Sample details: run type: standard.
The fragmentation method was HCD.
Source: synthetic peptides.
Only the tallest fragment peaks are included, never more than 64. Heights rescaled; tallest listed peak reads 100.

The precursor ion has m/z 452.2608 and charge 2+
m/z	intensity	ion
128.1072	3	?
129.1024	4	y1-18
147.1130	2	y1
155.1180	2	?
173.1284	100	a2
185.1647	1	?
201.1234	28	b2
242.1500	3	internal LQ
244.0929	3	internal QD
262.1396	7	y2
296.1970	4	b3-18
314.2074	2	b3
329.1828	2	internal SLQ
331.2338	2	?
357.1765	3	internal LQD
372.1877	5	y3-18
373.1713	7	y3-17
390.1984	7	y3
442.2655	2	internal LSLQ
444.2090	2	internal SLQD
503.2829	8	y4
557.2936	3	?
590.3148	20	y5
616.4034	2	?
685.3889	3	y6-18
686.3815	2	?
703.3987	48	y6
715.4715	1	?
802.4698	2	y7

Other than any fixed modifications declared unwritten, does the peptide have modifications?
Nope.

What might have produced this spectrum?
TVLSLQDK
Chance of being right: 0.99
Other possibilities: none

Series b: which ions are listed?
b2 and b3.